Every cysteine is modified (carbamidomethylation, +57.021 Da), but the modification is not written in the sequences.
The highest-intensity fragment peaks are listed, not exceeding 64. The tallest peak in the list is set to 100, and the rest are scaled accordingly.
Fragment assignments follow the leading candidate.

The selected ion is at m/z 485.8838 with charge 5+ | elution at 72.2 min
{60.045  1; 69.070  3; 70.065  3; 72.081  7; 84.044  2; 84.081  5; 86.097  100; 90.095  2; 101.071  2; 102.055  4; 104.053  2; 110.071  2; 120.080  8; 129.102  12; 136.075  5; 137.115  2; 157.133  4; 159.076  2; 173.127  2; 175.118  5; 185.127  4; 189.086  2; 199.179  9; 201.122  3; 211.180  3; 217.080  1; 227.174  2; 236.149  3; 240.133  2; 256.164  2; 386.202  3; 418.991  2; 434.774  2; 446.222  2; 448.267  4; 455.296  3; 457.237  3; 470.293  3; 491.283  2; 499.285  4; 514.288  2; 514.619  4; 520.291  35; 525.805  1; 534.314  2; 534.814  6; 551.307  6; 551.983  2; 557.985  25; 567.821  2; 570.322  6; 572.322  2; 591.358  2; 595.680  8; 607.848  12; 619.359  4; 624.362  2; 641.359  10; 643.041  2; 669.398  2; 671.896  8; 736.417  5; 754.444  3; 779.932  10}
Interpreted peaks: [(60.045, "S immonium"), (84.044, "E-H2O immonium"), (84.081, "K-NH3 immonium"), (86.097, "L/I immonium"), (101.071, "Q immonium"), (102.055, "E immonium"), (157.133, "int(AI-CO)"), (159.076, "a2"), (173.127, "int(IS-CO)"), (175.118, "y1"), (185.127, "int(AI)"), (189.086, "int(SE-CO)"), (199.179, "int(LI-CO)"), (201.122, "int(IS)"), (217.080, "int(SE)"), (227.174, "int(LI)"), (256.164, "int(AIA)"), (386.202, "b4"), (448.267, "y11 3+"), (491.283, "y12 3+"), (499.285, "b5"), (520.291, "y13 3+"), (551.307, "y9 2+"), (557.985, "y14 3+"), (570.322, "b6"), (595.680, "y15 3+"), (607.848, "y10 2+"), (619.359, "y16 3+"), (641.359, "b7"), (643.041, "y17 3+"), (671.896, "y11 2+"), (736.417, "y12 2+"), (754.444, "b8"), (779.932, "y13 2+")]
Potential peptides:
1. DAKAIAALISEKLETLRNQGKR (confident)
Modifications: none | Error: +0.6 ppm | Bond coverage: 11 of 21 | Protein: DnaJ homolog subfamily C member 10 (DNAJC10, Q8IXB1) | Residues: 767-788 | Order not shown by the fragments: D1-A4, E14-K21

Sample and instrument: The sample material stems from Homo sapiens. Recorded for this sample: strain: U2OS; material: cells; method: SILAC labelling, Q Exactive. Peptides were produced with trypsin as the protease. The technique used to fragment the peptides was HCD.